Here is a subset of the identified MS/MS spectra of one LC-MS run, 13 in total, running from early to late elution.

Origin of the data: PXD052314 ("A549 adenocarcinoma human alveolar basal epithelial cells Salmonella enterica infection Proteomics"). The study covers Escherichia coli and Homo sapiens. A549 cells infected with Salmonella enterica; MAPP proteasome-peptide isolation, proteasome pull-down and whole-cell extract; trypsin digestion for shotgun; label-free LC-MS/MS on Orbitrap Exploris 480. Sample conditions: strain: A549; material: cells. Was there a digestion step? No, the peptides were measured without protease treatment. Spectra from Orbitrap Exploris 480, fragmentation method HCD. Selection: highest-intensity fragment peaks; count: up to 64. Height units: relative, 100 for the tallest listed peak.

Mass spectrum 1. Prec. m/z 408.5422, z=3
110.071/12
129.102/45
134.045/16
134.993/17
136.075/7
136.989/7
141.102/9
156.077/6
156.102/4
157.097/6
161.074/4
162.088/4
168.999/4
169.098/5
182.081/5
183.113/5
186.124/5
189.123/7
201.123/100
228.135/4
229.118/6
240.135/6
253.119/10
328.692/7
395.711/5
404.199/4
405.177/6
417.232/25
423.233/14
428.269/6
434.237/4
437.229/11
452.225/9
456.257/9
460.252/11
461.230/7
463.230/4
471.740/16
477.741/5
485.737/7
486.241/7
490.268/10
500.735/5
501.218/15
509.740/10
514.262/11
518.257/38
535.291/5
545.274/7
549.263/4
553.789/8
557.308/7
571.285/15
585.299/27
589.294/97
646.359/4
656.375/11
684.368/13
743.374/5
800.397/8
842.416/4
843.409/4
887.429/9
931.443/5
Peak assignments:
- 189.123: y2
- 240.135: b2-H2O
- 395.711: b7++
- 405.177: b3
- 452.225: b8-H2O++
- 461.230: b8++
- 490.268: a4
- 509.740: b9-NH3++
- 518.257: b4
- 646.359: b5
Rank 1: KEM(ox)IKSGMNVA
Reliability: 85%
Calculated mass: 1222.6050 Da; Matched intensity: 13%; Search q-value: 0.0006; Source protein: Pyruvate kinase PKM (PKM, P14618); Measured neutral mass: 1222.605 Da

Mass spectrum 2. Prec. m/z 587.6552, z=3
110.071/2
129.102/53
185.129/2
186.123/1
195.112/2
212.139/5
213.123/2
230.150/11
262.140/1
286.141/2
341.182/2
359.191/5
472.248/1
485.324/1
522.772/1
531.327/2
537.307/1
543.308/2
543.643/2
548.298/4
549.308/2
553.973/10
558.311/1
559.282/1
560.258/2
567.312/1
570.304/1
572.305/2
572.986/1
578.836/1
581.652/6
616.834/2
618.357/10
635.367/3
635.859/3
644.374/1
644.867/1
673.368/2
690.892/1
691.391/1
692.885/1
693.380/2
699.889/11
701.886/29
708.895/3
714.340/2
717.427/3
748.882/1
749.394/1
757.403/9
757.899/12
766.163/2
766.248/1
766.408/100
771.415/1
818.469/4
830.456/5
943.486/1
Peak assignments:
- 212.139: b2-H2O
- 213.123: b2-NH3
- 230.150: b2
- 262.140: y2
- 341.182: b3-H2O
- 359.191: b3
- 472.248: b8++
- 485.324: internal SLRK
- 522.772: b9++
- 531.327: y4
- 553.973: y14+++
- 572.305: b10++
- 581.652: precursor-H2O+++
- 616.834: y10++
- 618.357: y5
- 692.885: y12-H2O++
- 693.380: y12-NH3++
- 701.886: y12++
- 717.427: y6
- 757.403: y13-H2O++
- 757.899: y13-NH3++
- 766.408: y13++
- 818.469: y7
- 830.456: y14++
- 943.486: b8
Rank 1: TKEGIREETVSLRKD
Reliability: 99%
Calculated mass: 1759.9428 Da; Matched intensity: 66%; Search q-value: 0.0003; Source protein: Proteasome subunit beta type-1 (PSMB1, P20618); Measured neutral mass: 1759.944 Da

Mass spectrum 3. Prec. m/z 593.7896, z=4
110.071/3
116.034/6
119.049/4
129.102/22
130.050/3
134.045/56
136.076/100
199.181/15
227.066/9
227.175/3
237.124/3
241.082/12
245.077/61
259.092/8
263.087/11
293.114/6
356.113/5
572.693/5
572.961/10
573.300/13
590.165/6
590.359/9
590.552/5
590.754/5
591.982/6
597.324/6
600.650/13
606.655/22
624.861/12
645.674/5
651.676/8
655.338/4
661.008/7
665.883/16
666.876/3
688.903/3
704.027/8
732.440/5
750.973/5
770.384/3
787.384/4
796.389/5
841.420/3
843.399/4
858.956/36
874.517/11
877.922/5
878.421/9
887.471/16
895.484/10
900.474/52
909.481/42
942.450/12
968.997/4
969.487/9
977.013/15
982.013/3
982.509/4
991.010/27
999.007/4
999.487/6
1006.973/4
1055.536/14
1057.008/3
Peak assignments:
- 116.034: y1-H2O
- 134.045: y1
- 136.076: imm. Y
- 199.181: a2
- 227.175: b2
- 241.082: internal EE-H2O
- 245.077: y2-H2O
- 259.092: internal EE
- 263.087: y2
- 293.114: internal YE
- 606.655: b16+++
- 661.008: b17+++
- 665.883: b11++
- 704.027: b18+++
- 858.956: b15++
- 874.517: b7
- 900.474: b16-H2O++
- 909.481: b16++
- 982.013: b17-H2O++
- 982.509: b17-H2O++ isotope
- 991.010: b17++
- 1055.536: b18++
Rank 1: LLKFRTDKGRDPSSDTYEED
Reliability: 90%
Calculated mass: 2371.1292 Da; Matched intensity: 64%; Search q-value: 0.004; Source protein: SUMO-activating enzyme subunit 1 (SAE1, Q9UBE0); Measured neutral mass: 2371.129 Da

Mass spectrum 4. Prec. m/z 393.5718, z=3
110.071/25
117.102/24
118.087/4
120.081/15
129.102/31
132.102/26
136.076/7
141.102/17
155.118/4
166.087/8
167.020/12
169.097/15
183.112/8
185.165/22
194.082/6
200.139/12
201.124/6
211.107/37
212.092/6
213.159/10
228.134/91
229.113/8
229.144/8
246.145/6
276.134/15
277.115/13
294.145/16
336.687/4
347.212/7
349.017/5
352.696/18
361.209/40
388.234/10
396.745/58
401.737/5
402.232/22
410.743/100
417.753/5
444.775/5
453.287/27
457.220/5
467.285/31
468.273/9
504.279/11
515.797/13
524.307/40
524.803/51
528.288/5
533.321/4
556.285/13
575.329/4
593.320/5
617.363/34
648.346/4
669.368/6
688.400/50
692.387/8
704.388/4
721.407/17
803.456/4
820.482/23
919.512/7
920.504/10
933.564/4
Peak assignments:
- 110.071: imm. H
- 132.102: y1
- 141.102: b3-H2O++
- 169.097: b2-NH3
- 228.134: y2-H2O
- 246.145: y2
- 352.696: b6-NH3++
- 361.209: b6++
- 401.737: b7-H2O++
- 402.232: b7-NH3++
- 410.743: b7++
- 467.285: b8++
- 515.797: b9-NH3++
- 524.307: b9++
- 704.388: b6-NH3
- 721.407: b6
- 803.456: b7-NH3
- 820.482: b7
- 933.564: b8
Rank 1: KGIRHEVINI
Reliability: 90%
Calculated mass: 1177.6931 Da; Matched intensity: 45%; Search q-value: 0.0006; Source protein: Glutathione S-transferase omega-1 (GSTO1, P78417); Measured neutral mass: 1177.694 Da

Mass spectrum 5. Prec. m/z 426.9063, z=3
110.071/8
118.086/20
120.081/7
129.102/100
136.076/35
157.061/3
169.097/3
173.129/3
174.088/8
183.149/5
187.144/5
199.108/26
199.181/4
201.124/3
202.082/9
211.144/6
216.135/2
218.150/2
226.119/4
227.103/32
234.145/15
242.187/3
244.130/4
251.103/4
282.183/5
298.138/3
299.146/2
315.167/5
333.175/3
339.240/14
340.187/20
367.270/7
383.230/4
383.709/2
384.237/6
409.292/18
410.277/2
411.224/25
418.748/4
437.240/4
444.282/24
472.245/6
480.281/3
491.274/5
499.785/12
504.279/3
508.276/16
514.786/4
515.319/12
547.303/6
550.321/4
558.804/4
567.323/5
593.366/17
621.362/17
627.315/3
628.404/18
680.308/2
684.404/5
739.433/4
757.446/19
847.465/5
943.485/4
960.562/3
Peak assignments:
- 118.086: y1
- 136.076: imm. Y
- 174.088: a2
- 202.082: b2
- 298.138: b3-NH3
- 315.167: b3
- 491.274: b9-NH3++
- 499.785: b9++
Rank 1: NSLKKAQLDYV
Reliability: 90%
Calculated mass: 1277.6980 Da; Matched intensity: 15%; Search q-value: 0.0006; Source protein: Aldo-keto reductase family 1 member C3 (AKR1C3, P42330); Measured neutral mass: 1277.697 Da

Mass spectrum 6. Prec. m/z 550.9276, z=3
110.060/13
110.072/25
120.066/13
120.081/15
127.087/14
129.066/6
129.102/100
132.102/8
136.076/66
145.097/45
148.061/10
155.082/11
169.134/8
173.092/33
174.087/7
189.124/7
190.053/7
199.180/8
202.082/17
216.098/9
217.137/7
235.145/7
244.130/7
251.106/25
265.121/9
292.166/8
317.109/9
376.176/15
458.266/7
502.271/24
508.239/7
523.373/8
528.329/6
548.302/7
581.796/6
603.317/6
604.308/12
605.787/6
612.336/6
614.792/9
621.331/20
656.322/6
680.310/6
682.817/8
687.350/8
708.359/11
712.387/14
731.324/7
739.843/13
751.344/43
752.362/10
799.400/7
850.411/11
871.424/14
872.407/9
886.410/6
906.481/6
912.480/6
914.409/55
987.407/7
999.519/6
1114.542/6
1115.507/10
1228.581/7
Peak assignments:
- 120.066: y1
- 136.076: imm. Y
- 145.097: a2
- 155.082: b2-H2O
- 173.092: b2
- 251.106: y2
- 317.109: internal NSD
- 508.239: internal KYTD
- 581.796: y9++
- 682.817: y11++
- 708.359: y6
- 739.843: y12++
- 871.424: y7
- 999.519: y8
Rank 1: ATNSDYKYTDKIMT
Reliability: 99%
Calculated mass: 1649.7607 Da; Matched intensity: 29%; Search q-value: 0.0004; Source protein: Cytosolic purine 5'-nucleotidase (NT5C2, P49902); Measured neutral mass: 1649.761 Da

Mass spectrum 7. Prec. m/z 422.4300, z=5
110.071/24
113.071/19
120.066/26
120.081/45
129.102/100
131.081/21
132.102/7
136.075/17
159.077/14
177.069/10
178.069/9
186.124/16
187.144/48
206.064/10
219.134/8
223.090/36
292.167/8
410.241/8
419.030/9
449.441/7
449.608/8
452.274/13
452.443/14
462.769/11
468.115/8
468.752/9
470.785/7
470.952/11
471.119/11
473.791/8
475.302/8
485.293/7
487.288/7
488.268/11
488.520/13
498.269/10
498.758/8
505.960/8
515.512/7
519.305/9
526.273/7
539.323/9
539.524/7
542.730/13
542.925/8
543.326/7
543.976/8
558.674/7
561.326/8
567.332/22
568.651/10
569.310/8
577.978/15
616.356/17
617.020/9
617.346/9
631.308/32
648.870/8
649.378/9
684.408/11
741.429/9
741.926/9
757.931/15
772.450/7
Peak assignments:
- 110.071: imm. H
- 120.066: y1
- 120.081: imm. F
- 131.081: a2
- 159.077: b2
- 219.134: y2
- 419.030: precursor-NH3^5
- 519.305: y8++
- 567.332: y14+++
- 616.356: y15+++
- 684.408: y11++
- 757.931: y12++
- 772.450: y6
Rank 1: GTCFGKFTKTHKFRLHVT
Reliability: 99%
Calculated mass: 2107.1149 Da; Matched intensity: 26%; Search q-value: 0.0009; Source protein: 60S ribosome subunit biogenesis protein NIP7 homolog (NIP7, Q9Y221); Measured neutral mass: 2107.114 Da

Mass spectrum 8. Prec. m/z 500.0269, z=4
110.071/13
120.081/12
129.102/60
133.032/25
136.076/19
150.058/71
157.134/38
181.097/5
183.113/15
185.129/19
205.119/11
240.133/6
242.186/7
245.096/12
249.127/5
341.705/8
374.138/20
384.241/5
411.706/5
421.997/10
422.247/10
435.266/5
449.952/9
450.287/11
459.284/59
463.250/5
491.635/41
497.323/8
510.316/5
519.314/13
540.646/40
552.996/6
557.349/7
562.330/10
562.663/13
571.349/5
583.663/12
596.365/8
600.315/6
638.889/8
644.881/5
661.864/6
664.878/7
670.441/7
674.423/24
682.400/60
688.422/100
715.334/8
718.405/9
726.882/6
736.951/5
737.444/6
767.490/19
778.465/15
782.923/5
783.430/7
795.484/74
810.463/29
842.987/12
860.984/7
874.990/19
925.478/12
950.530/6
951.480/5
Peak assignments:
- 110.071: imm. H
- 150.058: y1
- 157.134: a2
- 185.129: b2
- 242.186: internal LK
- 245.096: internal PM(ox)
- 249.127: y2
- 374.138: internal PM(ox)E
- 459.284: b13+++
- 491.635: b14+++
- 540.646: b15+++
- 557.349: b5
- 583.663: b16+++
- 638.889: b12++
- 688.422: b13++
- 736.951: b14++
- 810.463: b15++
- 874.990: b16++
Rank 1: ALLKMLKHGRAGVPM(ox)EVM
Reliability: 99%
Calculated mass: 1996.0784 Da; Matched intensity: 46%; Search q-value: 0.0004; Source protein: 26S proteasome non-ATPase regulatory subunit 14 (PSMD14, O00487); Measured neutral mass: 1996.078 Da

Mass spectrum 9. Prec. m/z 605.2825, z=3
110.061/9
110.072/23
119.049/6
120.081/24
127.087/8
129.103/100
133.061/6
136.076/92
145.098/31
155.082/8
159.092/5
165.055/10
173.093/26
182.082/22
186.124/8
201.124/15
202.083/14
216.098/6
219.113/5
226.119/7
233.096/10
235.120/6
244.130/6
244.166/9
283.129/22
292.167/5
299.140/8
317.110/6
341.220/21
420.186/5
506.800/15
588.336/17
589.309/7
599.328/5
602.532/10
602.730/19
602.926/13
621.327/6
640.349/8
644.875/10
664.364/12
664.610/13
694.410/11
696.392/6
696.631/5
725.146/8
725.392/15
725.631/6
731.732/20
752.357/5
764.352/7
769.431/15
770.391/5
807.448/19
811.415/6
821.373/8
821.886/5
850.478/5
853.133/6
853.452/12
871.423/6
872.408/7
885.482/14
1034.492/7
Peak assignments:
- 136.076: imm. Y
- 145.098: a2
- 155.082: b2-H2O
- 173.093: b2
- 182.082: y1
- 283.129: y2
- 317.110: internal NSD
- 752.357: y6-H2O
- 764.352: y12++
- 821.373: y13++
- 871.423: y7
- 1034.492: y8
Rank 1: ATNSDYKYTDKIMTY
Reliability: 99%
Calculated mass: 1812.8240 Da; Matched intensity: 28%; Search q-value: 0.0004; Source protein: Cytosolic purine 5'-nucleotidase (NT5C2, P49902); Measured neutral mass: 1812.826 Da

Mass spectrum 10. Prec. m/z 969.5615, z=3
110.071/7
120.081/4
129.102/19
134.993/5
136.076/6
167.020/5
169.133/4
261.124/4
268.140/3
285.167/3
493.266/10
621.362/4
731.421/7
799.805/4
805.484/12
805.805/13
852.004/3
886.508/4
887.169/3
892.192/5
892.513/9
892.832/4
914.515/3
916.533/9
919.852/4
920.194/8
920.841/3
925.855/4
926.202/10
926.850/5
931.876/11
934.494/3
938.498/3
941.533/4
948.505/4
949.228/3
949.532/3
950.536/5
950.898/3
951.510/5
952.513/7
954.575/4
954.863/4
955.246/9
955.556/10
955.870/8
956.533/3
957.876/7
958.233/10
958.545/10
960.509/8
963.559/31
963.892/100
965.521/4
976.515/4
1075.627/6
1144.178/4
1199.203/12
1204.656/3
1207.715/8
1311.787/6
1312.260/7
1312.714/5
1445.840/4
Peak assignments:
- 120.081: imm. F
- 136.076: imm. Y
- 261.124: internal PY
- 268.140: b2-NH3
- 285.167: b2
- 493.266: y4
- 621.362: y5
- 731.421: b11++
- 852.004: b13++
- 916.533: b14++
- 963.559: precursor-H2O+++
- 963.892: precursor-NH3+++
- 1075.627: y9
- 1199.203: b19-NH3++
- 1204.656: y10
- 1207.715: b19++
- 1445.840: y12
Rank 1: QRLKFRLNLYELKEGRQIKPYTL
Reliability: 90%
Calculated mass: 2905.6654 Da; Matched intensity: 43%; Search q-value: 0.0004; Source protein: Proteasome subunit beta type-3 (PSMB3, P49720); Measured neutral mass: 2905.663 Da

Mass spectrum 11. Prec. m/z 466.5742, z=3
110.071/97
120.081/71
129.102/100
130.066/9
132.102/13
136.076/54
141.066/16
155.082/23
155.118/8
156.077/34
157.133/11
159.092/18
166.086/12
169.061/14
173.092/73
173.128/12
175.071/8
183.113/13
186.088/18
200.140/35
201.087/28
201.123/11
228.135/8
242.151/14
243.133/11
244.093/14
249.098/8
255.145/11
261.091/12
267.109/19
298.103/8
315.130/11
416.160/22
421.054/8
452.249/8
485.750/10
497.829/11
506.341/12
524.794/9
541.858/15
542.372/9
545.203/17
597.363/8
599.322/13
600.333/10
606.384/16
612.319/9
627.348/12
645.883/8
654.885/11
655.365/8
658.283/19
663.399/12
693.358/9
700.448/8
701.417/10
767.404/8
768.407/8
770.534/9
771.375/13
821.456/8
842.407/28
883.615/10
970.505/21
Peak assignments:
- 110.071: imm. H
- 173.092: a2
- 201.087: b2
- 261.091: y2-H2O
- 298.103: b3-NH3
- 315.130: b3
- 416.160: y3
- 485.750: y8++
- 545.203: y4
- 599.322: y10++
- 627.348: b6
- 658.283: y5
- 771.375: y6
- 842.407: y7
- 970.505: y8
Rank 1: AENIKALIEHEM
Reliability: 99%
Calculated mass: 1396.7021 Da; Matched intensity: 33%; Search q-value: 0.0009; Source protein: Acyl-protein thioesterase 2 (LYPLA2, O95372); Measured neutral mass: 1396.701 Da

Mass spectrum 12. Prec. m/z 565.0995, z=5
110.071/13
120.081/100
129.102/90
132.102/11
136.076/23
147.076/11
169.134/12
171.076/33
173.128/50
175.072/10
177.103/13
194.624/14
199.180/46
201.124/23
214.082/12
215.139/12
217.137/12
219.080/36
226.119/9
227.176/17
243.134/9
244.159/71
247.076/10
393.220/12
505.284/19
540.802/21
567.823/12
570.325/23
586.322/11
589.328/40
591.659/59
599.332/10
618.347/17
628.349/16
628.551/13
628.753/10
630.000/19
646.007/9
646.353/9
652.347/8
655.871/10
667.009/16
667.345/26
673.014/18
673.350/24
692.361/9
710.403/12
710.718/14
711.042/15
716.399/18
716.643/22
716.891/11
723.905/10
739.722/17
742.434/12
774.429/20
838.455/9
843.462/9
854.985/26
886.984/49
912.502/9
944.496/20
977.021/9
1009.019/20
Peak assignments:
- 110.071: imm. H
- 120.081: imm. F
- 132.102: y1
- 136.076: imm. Y
- 199.180: a2
- 227.176: b2
- 591.659: y14+++
- 630.000: y15+++
- 673.014: y16+++
- 673.350: y16+++ isotope
- 692.361: b7
- 723.905: y11++
- 739.722: y18+++
- 742.434: y12-CH4SO++
- 774.429: y12++
- 838.455: y13++
- 854.985: y14-CH4SO++
- 886.984: y14++
- 912.502: y15-CH4SO++
- 944.496: y15++
- 977.021: y16-CH4SO++
- 1009.019: y16++
Rank 1: LLSSGFSLEDPQTHSNRIYRM(ox)IKL
Reliability: 90%
Calculated mass: 2820.4592 Da; Matched intensity: 40%; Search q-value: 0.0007; Source protein: Heat shock protein HSP 90-beta (HSP90AB1, P08238); Measured neutral mass: 2820.461 Da

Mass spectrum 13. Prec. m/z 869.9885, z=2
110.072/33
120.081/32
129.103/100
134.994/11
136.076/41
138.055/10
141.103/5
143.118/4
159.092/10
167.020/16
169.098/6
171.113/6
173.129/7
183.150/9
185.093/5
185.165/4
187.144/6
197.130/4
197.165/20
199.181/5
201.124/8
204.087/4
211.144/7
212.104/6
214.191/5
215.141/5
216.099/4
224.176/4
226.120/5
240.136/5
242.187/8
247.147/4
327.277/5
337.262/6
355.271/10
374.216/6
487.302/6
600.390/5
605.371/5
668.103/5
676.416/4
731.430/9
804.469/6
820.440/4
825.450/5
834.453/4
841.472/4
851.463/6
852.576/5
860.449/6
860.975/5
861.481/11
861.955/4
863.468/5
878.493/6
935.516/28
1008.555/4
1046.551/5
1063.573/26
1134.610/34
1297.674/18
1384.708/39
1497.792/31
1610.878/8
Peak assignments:
- 120.081: imm. F
- 136.076: imm. Y
- 173.129: internal IS-CO
- 201.124: internal IS
- 214.191: a2
- 224.176: b2-H2O
- 242.187: b2
- 327.277: a3
- 337.262: b3-H2O
- 355.271: b3
- 374.216: y3
- 487.302: y4
- 600.390: y5
- 605.371: b5
- 731.430: y6
- 804.469: b7
- 860.975: precursor-H2O++
- 861.481: b8
- 878.493: y7
- 935.516: y8
- 1008.555: b9
- 1046.551: y9-NH3
- 1063.573: y9
- 1134.610: y10
- 1297.674: y11
- 1384.708: y12
- 1497.792: y13
- 1610.878: y14
Rank 1: KIISYAQGFMLLRQA
Reliability: 99%
Calculated mass: 1737.9600 Da; Matched intensity: 52%; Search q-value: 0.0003; Source protein: 6-phosphogluconate dehydrogenase, decarboxylating (PGD, P52209); Measured neutral mass: 1737.962 Da